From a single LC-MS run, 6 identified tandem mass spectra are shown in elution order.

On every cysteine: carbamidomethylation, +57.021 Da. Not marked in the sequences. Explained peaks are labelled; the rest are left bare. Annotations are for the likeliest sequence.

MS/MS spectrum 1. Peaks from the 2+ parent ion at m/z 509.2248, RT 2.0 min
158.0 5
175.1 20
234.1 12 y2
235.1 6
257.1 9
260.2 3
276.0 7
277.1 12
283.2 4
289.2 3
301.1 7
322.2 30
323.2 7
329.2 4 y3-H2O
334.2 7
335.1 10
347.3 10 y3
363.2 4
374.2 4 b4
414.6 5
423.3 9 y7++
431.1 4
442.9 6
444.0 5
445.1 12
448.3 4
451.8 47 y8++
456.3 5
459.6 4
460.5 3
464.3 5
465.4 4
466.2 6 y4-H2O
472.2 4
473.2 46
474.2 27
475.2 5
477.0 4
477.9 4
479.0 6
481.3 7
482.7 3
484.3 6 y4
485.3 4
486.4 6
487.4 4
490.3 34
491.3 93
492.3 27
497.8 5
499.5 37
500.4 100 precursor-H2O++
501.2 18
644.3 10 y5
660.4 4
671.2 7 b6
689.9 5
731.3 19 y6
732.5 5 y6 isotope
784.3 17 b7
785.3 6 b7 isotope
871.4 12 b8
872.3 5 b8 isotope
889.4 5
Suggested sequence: DGNSCHLSK, probability 99%
Matched intensity: 34%

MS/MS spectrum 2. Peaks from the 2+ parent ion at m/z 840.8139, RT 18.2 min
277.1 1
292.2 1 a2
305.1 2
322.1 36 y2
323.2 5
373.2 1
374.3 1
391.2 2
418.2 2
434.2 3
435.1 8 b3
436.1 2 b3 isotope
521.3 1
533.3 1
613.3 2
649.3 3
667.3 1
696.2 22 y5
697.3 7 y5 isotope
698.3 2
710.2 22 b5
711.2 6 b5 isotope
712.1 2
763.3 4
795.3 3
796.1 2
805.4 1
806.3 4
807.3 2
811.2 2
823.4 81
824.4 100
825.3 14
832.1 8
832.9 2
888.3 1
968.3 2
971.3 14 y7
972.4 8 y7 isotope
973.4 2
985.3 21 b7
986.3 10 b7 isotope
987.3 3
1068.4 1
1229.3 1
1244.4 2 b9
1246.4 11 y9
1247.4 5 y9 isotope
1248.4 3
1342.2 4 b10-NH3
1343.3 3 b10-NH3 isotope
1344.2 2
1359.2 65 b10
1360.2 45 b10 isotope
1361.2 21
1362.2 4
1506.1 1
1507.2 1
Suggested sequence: RYDCDCDCVDFR, probability 99%
Matched intensity: 50%
Organism: Rattus norvegicus

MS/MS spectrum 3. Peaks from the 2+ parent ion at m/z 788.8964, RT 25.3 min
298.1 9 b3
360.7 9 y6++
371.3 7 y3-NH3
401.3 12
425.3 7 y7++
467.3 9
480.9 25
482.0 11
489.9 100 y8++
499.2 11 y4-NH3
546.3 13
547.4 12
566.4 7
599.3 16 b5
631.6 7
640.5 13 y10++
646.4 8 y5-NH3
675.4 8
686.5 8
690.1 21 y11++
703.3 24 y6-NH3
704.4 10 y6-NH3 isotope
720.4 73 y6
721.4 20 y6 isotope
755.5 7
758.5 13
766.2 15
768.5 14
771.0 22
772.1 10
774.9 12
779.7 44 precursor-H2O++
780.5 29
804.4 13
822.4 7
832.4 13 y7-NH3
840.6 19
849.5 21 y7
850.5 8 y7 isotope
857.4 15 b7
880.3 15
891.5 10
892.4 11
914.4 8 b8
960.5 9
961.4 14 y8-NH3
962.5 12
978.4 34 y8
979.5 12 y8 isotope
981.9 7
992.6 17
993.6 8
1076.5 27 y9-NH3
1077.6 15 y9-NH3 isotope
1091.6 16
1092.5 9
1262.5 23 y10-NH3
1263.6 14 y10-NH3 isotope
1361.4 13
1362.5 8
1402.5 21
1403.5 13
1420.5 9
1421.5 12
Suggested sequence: VVVWDEEGFQGRR, probability 99%
Matched intensity: 55%
Organism: Rattus norvegicus

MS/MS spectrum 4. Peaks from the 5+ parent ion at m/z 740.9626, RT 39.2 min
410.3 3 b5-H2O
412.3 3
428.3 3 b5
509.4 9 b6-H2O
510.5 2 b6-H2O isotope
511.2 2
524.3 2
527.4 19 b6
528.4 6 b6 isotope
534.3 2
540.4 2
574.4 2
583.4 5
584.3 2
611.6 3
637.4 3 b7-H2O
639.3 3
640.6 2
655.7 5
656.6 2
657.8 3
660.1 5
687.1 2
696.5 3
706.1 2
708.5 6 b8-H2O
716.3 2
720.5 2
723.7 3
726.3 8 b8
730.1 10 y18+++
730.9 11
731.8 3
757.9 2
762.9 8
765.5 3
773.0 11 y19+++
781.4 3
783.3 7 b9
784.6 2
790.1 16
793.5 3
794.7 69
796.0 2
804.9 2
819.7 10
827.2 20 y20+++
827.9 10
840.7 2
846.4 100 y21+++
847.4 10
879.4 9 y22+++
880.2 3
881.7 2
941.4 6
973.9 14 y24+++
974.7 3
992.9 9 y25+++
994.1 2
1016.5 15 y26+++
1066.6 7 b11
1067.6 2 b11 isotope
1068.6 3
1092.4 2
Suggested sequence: AGSVLVQAGPWVGYEQANCKGEQFVFEKGEYPR, probability 90%
Matched intensity: 53%
Organism: Rattus norvegicus

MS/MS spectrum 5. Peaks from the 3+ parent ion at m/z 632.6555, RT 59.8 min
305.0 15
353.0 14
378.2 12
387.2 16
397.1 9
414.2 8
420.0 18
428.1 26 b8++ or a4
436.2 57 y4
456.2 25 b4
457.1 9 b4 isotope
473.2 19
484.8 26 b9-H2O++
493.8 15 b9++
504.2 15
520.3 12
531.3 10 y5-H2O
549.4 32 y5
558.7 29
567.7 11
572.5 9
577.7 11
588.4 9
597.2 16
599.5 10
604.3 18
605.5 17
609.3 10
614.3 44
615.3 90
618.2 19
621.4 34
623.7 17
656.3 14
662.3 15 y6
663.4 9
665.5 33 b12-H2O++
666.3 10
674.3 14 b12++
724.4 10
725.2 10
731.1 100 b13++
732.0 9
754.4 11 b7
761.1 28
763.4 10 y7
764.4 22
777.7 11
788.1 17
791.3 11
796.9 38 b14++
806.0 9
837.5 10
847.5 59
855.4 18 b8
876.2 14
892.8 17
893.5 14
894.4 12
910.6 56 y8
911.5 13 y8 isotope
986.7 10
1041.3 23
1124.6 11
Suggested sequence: HGFNVAQTMFTLLMTGK, probability 99%
Matched intensity: 38%
Organism: Rattus norvegicus

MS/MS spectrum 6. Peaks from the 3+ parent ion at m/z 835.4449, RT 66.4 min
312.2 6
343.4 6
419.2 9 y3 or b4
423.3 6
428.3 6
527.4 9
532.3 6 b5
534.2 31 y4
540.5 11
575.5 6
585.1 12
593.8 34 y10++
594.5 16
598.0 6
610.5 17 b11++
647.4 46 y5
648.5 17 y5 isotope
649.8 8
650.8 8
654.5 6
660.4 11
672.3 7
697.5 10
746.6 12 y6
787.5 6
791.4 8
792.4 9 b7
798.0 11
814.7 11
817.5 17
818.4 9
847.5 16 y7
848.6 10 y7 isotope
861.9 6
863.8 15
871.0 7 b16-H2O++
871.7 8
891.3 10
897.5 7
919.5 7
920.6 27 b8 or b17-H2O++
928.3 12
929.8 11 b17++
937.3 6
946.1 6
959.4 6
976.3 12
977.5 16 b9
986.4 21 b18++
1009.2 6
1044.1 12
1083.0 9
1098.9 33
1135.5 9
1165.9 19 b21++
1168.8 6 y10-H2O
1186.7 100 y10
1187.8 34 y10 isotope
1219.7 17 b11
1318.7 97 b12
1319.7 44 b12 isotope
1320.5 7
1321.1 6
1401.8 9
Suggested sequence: MLSSIMEKGELVPLETVLDMLR, probability 99%
Matched intensity: 61%

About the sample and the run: Organism(s): Rattus norvegicus. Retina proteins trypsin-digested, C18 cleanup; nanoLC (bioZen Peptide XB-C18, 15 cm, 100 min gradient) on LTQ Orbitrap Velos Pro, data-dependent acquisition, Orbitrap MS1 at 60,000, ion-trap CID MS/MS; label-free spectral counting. Sample details: strain: Brown Norway; material: retina. Proteins were subjected to digestion with trypsin. Analysis was carried out on LTQ Orbitrap Velos. Fragment tolerance: 0.5 m/z.